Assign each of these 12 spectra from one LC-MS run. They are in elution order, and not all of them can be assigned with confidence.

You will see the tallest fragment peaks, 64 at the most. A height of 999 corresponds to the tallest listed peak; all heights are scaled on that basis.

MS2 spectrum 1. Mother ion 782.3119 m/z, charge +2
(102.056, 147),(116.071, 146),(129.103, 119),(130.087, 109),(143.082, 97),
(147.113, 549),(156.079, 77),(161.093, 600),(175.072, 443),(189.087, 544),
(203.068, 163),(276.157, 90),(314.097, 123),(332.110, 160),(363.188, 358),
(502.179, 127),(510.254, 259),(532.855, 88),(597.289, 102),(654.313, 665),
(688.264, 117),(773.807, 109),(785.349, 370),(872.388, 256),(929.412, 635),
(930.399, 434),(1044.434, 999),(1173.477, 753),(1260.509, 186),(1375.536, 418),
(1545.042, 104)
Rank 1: (+42.01)-SSSSEDGSMGSFSEK
Est. probability: 99%
Next best: none in contention
Species: Homo sapiens | Observed mass: 1562.609 Da
Assignments: 147.113: y1 | 276.157: y2 | 363.188: y3 | 510.254: y4 | 597.289: y5 | 654.313: y6 | 785.349: y7 | 872.388: y8 | 929.412: y9 | 1044.434: y10 | 1173.477: y11 | 1260.509: y12 | 129.103: y1-H2O | 130.087: y1-NH3 | 502.179: b5-H2O | 102.056: a1 | 189.087: a2 | 175.072: int SS | 314.097: int SED-H2O | 332.110: int SED

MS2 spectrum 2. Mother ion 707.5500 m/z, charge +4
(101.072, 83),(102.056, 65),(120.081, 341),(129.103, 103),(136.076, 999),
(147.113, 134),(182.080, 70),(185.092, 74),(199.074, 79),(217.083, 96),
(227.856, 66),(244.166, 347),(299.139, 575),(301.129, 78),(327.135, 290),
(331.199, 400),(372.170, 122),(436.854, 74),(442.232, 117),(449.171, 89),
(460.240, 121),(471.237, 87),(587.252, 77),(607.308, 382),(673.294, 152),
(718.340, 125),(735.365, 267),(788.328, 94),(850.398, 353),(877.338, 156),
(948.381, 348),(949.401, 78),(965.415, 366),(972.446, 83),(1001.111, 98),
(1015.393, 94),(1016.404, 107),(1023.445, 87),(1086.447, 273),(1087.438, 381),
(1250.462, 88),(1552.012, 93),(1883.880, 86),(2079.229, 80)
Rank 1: FSHVDSPN(+0.98)SEC(+57.02)KGEDATDDQFESPK
Est. probability: 90%
Next best: FSHVDSPNSEC(+57.02)KGEDATDDQFESPK isolated at M+1 - 5%
A deamidated peptide is hard to tell from a heavier isotope of the unmodified one.
Species: Homo sapiens | Observed mass: 2826.171 Da
Assignments (best match): 147.113: y1 | 244.166: y2 | 331.199: y3 | 460.240: y4 | 607.308: y5 | 735.365: y6 | 850.398: y7 | 965.415: y8 | 372.170: b3 | 471.237: b4 | 673.294: b6 | 788.328: b14++ | 129.103: y1-H2O | 442.232: y4-H2O | 718.340: y6-NH3 | 948.381: y8-NH3 | 185.092: int SP | 217.083: int SE | 101.072: Imm-Q | 102.056: Imm-E | 120.081: Imm-F

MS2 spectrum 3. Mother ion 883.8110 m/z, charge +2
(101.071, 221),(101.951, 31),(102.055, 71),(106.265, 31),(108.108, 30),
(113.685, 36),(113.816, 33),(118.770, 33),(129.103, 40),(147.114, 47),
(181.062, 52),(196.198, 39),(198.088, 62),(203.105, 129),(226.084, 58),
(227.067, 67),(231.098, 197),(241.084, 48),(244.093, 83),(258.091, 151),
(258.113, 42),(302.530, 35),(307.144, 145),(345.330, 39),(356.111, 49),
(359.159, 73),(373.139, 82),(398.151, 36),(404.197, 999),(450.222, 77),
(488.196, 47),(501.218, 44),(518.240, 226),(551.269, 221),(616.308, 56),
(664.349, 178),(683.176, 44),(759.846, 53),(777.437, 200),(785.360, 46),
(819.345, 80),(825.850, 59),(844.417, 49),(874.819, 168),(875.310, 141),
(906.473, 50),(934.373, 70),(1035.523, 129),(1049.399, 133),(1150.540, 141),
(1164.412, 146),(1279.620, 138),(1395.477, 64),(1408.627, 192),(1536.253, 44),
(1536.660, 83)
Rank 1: QDEN(+0.98)DDDDDWNPC(+57.02)K
Est. probability: 98%
Next best: none in contention
Species: Homo sapiens | Observed mass: 1765.607 Da
Assignments: 147.114: y1 | 307.144: y2 | 404.197: y3 | 518.240: y4 | 819.345: y6 | 934.373: y7 | 1049.399: y8 | 244.093: b2 | 373.139: b3 | 129.103: y1-H2O | 501.218: y4-NH3 | 226.084: b2-H2O | 227.067: b2-NH3 | 356.111: b3-NH3 | 101.071: a1 | 258.091: int PC(+57.02) | 102.055: Imm-E

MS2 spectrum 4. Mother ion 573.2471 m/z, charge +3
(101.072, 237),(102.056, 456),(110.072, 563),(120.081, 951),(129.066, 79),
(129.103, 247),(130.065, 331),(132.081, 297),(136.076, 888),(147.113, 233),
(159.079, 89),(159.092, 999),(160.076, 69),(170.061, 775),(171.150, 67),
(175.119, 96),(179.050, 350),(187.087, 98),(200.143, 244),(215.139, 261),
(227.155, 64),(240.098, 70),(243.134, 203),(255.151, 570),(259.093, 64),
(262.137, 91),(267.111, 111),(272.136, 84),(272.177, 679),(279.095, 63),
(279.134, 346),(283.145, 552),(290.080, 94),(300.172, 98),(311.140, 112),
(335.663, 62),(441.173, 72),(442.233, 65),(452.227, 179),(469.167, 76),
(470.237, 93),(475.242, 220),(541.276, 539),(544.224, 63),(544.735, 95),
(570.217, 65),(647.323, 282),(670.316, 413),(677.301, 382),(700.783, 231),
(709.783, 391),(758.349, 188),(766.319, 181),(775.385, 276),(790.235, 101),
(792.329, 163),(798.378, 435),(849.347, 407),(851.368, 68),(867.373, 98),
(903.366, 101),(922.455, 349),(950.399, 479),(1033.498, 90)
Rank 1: WLSDEHTGN(+0.98)SDNWR
Est. probability: 99%
Next best: none in contention
Species: Homo sapiens | Observed mass: 1716.719 Da
Assignments: 175.119: y1 | 475.242: y3 | 677.301: y5 | 792.329: y6 | 849.347: y7 | 950.399: y8 | 709.783: y12++ | 766.319: y13++ | 300.172: b2 | 700.783: y12-H2O++ | 851.368: b7-H2O | 272.177: a2 | 469.167: int SDEH | 102.056: Imm-E | 110.072: Imm-H | 159.092: Imm-W

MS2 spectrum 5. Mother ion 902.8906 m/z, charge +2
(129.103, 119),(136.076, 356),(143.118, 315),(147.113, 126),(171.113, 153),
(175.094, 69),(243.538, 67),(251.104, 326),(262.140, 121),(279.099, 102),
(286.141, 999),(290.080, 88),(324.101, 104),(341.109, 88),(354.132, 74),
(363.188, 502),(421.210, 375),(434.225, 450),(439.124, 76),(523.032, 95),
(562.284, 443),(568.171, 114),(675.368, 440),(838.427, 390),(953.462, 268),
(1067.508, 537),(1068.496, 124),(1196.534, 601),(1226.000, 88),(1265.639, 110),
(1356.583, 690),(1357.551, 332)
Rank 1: VADYC(+57.02)ENN(+0.98)YIQATDK
Est. probability: 98%
Next best: none in contention
Species: Homo sapiens | Observed mass: 1803.767 Da
Assignments: 147.113: y1 | 262.140: y2 | 363.188: y3 | 434.225: y4 | 562.284: y5 | 675.368: y6 | 838.427: y7 | 953.462: y8 | 1067.508: y9 | 1356.583: y11 | 171.113: b2 | 286.141: b3 | 129.103: y1-H2O | 143.118: a2 | 251.104: int DY-CO | 279.099: int DY | 290.080: int C(+57.02)E | 324.101: int YC(+57.02) | 568.171: int DYC(+57.02)E | 136.076: Imm-Y

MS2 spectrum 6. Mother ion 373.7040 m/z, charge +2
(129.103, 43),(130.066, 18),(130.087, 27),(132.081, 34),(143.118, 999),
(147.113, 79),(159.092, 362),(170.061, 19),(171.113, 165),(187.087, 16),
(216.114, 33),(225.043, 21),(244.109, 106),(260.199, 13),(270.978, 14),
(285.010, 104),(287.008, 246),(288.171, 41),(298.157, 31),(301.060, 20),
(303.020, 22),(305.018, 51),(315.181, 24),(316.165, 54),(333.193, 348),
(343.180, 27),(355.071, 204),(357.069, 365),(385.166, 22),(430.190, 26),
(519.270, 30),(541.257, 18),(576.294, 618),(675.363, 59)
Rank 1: AVGWWK
Est. probability: 99%
Next best: none in contention
Species: Homo sapiens | Observed mass: 745.393 Da
Assignments: 147.113: y1 | 333.193: y2 | 519.270: y3 | 576.294: y4 | 675.363: y5 | 171.113: b2 | 129.103: y1-H2O | 130.087: y1-NH3 | 315.181: y2-H2O | 316.165: y2-NH3 | 143.118: a2 | 216.114: int GW-CO | 244.109: int GW | 343.180: int VGW | 430.190: int GWW | 159.092: Imm-W

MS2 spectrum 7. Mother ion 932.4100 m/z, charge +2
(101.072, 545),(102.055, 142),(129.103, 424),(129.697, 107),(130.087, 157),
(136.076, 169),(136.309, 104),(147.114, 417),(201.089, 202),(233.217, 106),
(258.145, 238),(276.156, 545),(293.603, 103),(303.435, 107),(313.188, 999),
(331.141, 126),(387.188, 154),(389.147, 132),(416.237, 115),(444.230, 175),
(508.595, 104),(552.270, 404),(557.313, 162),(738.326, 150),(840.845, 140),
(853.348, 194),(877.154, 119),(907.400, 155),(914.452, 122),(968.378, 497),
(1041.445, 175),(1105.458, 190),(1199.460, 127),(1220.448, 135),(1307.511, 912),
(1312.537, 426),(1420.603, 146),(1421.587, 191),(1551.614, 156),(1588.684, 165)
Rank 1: LAQMISDHN(+0.98)DADFEEK
Est. probability: 99%
Next best: none in contention
Species: Homo sapiens | Observed mass: 1862.805 Da
Assignments: 147.114: y1 | 276.156: y2 | 552.270: y4 | 738.326: y6 | 853.348: y7 | 968.378: y8 | 1105.458: y9 | 1220.448: y10 | 1307.511: y11 | 1420.603: y12 | 1551.614: y13 | 313.188: b3 | 444.230: b4 | 557.313: b5 | 1312.537: b12 | 1588.684: b14 | 129.103: y1-H2O | 130.087: y1-NH3 | 258.145: y2-H2O | 387.188: y3-H2O | 416.237: a4 | 101.072: Imm-Q | 102.055: Imm-E

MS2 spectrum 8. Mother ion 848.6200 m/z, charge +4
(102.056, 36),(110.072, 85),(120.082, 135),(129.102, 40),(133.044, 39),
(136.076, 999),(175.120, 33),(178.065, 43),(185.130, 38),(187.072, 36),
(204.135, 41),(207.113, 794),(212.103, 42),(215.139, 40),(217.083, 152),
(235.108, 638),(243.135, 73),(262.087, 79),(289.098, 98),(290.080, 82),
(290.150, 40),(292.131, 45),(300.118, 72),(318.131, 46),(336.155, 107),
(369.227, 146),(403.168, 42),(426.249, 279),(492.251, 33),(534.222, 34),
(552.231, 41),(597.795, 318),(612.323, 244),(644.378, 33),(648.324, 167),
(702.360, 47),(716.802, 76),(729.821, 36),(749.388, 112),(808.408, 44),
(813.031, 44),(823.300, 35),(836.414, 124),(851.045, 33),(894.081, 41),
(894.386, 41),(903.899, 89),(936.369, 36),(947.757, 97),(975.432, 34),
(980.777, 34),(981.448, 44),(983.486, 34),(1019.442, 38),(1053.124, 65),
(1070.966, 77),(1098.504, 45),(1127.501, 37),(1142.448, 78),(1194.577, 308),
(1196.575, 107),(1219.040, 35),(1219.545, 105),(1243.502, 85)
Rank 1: YATDTC(+57.02)ELPEREEGEGEETPNFSHWGPPR isolated at M+1
Est. probability: 90%
Next best: none in contention
Species: Homo sapiens | Observed mass: 3390.451 Da (M+1 peak)
Assignments: 175.120: y1 | 369.227: y3 | 426.249: y4 | 612.323: y5 | 749.388: y6 | 836.414: y7 | 983.486: y8 | 492.251: y8++ | 1194.577: y10 | 597.795: y10++ | 648.324: y11++ | 1219.040: y21++ | 813.031: y21+++ | 980.777: y25+++ | 235.108: b2 | 336.155: b3 | 552.231: b5 | 1019.442: y18-NH3++ | 534.222: b5-H2O | 823.300: b7-H2O | 936.369: b8-H2O | 207.113: a2 | 187.072: int EG | 212.103: int PN | 215.139: int EL-CO | 217.083: int TD | 243.135: int EL | 262.087: int TC(+57.02) | 290.080: int C(+57.02)E | 300.118: int TDT-H2O | 318.131: int TDT | 403.168: int C(+57.02)EL | 102.056: Imm-E | 110.072: Imm-H | 120.082: Imm-F | 133.044: Imm-C(cam) | 136.076: Imm-Y | 1219.545: y21++ 13C

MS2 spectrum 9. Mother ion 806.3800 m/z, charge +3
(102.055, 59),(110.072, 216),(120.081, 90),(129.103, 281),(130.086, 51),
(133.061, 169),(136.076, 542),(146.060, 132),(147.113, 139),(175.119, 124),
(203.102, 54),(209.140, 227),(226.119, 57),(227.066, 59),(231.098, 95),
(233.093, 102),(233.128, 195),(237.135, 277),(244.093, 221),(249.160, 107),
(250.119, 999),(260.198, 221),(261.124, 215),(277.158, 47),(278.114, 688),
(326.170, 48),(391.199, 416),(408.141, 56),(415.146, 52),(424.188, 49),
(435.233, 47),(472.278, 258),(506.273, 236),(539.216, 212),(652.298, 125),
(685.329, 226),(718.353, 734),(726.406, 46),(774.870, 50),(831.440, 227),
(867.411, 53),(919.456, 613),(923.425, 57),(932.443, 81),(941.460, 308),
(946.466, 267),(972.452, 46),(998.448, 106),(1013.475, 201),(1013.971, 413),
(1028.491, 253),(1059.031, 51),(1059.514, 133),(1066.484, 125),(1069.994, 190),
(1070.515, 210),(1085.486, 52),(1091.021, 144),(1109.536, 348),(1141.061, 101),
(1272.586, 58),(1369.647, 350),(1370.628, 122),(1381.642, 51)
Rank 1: NYIYEDAYDKLSPENEPDLK isolated at M+1
Est. probability: 90%
Next best: none in contention
Species: Homo sapiens | Observed mass: 2416.118 Da (M+1 peak)
Assignments: 147.113: y1 | 260.198: y2 | 472.278: y4 | 941.460: y8 | 1028.491: y9 | 867.411: y15++ | 1013.475: y17++ | 278.114: b2 | 391.199: b3 | 129.103: y1-H2O | 130.086: y1-NH3 | 923.425: y16-NH3++ | 1370.628: b11-H2O | 250.119: a2 | 326.170: int PDL | 408.141: int YED | 102.055: Imm-E | 136.076: Imm-Y | 1013.971: y17++ 13C

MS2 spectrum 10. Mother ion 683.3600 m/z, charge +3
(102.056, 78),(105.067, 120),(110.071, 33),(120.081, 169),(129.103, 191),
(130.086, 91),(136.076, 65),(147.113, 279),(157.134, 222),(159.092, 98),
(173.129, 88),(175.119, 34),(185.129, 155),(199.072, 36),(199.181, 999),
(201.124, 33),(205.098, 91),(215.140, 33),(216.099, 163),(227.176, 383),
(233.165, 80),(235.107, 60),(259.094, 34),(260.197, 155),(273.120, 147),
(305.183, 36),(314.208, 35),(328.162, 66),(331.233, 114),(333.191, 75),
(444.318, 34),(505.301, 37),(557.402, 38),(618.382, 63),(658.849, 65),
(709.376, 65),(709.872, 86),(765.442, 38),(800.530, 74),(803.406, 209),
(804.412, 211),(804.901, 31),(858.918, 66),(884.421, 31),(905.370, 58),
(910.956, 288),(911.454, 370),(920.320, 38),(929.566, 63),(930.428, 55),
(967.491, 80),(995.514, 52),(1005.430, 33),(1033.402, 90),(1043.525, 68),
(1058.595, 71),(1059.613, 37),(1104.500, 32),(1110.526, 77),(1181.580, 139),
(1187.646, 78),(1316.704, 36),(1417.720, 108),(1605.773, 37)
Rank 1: LLSQGMTEEEEDKLLALK isolated at M+1
Est. probability: 90%
Next best: none in contention
Species: Homo sapiens | Observed mass: 2047.058 Da (M+1 peak)
Assignments: 147.113: y1 | 260.197: y2 | 331.233: y3 | 444.318: y4 | 557.402: y5 | 800.530: y7 | 929.566: y8 | 1058.595: y9 | 1187.646: y10 | 1316.704: y11 | 658.849: y11++ | 1417.720: y12 | 709.376: y12++ | 803.406: y14++ | 910.956: y16++ | 967.491: y17++ | 227.176: b2 | 314.208: b3 | 858.918: b15++ | 129.103: y1-H2O | 130.086: y1-NH3 | 199.181: a2 | 157.134: int LA-CO | 173.129: int LS-CO | 185.129: int LA | 201.124: int LS | 216.099: int SQ | 259.094: int EE | 273.120: int SQG | 102.056: Imm-E | 709.872: y12++ 13C | 911.454: y16++ 13C

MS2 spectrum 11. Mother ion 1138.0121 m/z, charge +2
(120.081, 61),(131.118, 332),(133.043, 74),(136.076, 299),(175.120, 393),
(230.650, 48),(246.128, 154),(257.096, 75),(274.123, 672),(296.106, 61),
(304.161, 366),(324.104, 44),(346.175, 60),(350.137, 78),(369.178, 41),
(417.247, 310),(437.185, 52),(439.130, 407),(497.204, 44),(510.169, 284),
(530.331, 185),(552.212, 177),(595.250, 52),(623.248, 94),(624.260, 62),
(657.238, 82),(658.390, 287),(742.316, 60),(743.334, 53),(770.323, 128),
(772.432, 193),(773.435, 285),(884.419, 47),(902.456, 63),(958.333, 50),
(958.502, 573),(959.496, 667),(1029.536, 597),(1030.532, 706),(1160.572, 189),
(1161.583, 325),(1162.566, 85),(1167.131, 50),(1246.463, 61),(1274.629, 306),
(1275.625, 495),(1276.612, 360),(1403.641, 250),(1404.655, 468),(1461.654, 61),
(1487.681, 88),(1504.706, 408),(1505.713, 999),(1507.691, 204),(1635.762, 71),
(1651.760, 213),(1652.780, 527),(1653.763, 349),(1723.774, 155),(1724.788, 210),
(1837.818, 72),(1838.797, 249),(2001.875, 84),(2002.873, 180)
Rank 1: LC(+57.02)YDAFTEN(+0.98)MAGENQLLER
Est. probability: 75%
Next best: LC(+57.02)YDAFTENMAGENQLLER isolated at M+1 - 20%
Species: Homo sapiens | Observed mass: 2274.010 Da
Assignments (best match): 175.120: y1 | 304.161: y2 | 417.247: y3 | 530.331: y4 | 658.390: y5 | 772.432: y6 | 958.502: y8 | 1029.536: y9 | 1160.572: y10 | 1275.625: y11 | 1404.655: y12 | 1505.713: y13 | 1652.780: y14 | 1723.774: y15 | 1838.797: y16 | 2001.875: y17 | 274.123: b2 | 437.185: b3 | 552.212: b4 | 623.248: b5 | 770.323: b6 | 1246.463: b10 | 1487.681: y13-H2O | 1635.762: y14-NH3 | 246.128: a2 | 296.106: int C(+57.02)Y-CO | 324.104: int C(+57.02)Y | 350.137: int YDA | 439.130: int C(+57.02)YD | 497.204: int YDAF | 510.169: int C(+57.02)YDA | 120.081: Imm-F | 133.043: Imm-C(cam) | 136.076: Imm-Y | 1030.532: y9 13C | 1724.788: y15 13C | 2002.873: y17 13C

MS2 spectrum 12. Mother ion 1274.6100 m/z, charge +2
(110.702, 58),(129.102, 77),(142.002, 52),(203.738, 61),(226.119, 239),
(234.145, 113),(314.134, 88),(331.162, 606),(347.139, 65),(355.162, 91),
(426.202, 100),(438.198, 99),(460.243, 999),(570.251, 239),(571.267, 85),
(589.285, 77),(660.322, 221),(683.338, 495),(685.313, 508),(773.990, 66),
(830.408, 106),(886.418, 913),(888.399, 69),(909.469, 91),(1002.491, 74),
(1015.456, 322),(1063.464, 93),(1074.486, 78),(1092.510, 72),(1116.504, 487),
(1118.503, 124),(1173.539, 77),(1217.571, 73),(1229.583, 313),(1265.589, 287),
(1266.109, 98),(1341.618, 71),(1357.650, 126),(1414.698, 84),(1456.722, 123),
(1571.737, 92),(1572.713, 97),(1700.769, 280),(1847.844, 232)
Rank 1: QGSSLNLFEDVQITEPEAEPESK isolated at M+1
Est. probability: 45%
Next best: Q(+0.98)GSSLNLFEDVQITEPEAEPESK - 25%; QGSSLN(+0.98)LFEDVQITEPEAEPESK - 15%
Species: Homo sapiens | Observed mass: 2547.205 Da (M+1 peak)
Assignments (best match): 234.145: y2 | 460.243: y4 | 589.285: y5 | 660.322: y6 | 886.418: y8 | 1015.456: y9 | 1116.504: y10 | 1229.583: y11 | 1357.650: y12 | 1456.722: y13 | 1571.737: y14 | 1700.769: y15 | 1847.844: y16 | 129.102: y1-H2O | 571.267: y5-H2O | 570.251: b6-NH3 | 683.338: b7-NH3 | 830.408: b8-NH3 | 1074.486: b10-NH3 | 1173.539: b11-NH3 | 1414.698: b13-NH3 | 1265.589: precursor-NH3++ | 314.134: int PES

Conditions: Derived from Homo sapiens. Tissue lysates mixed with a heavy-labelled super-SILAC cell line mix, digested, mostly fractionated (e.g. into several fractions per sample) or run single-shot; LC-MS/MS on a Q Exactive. Experimental condition: material: cell line. Digestion enzyme: trypsin. Precursor fragmentation: HCD.